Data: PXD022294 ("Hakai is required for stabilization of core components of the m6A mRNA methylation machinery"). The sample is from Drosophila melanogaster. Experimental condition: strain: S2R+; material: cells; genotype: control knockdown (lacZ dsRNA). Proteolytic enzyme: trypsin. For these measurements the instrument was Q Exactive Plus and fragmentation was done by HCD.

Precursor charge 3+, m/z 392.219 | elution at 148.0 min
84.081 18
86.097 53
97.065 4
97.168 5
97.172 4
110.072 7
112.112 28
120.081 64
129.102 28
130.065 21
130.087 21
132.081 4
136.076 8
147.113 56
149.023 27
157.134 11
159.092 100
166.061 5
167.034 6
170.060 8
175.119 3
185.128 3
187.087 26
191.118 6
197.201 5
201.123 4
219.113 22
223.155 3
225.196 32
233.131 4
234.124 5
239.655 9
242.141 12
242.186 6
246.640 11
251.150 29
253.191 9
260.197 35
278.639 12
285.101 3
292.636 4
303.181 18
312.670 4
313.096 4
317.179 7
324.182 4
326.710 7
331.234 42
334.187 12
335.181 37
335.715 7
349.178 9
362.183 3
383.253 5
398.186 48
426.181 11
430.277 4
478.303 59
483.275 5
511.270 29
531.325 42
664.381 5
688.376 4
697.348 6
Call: LHM[Oxidation]LWFALK (99%)
Modified residues: oxidation on M3
Formula: C58H87N13O11S
Calculated monoisotopic mass: 1173.6369 Da
Backbone bonds with an ion: 7 of 8
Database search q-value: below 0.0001
Protein: SD03094p (mop, Q960G3)
Residues: 7-15
Fragment annotation: {"y1": 147.11, "y2": 260.20, "y3": 331.23, "y4": 478.30, "y4^2+": 239.66, "y5": 664.38, "b2": 251.15, "b3": 398.19, "b4": 511.27, "b5": 697.35, "b5^2+": 349.18, "y1-H2O": 129.10, "y1-NH3": 130.09, "y2-H2O": 242.19, "y5-NH3^2+": 324.18, "b3-CH4SO": 334.19, "a2": 223.16, "a4": 483.28, "internal AL-CO": 157.13, "internal AL": 185.13, "internal FA-CO": 191.12, "internal FA": 219.11, "internal HM[Oxidation]": 285.10, "immonium K-NH3": 84.08, "immonium L/I": 86.10, "immonium H": 110.07, "immonium F": 120.08, "immonium W": 159.09}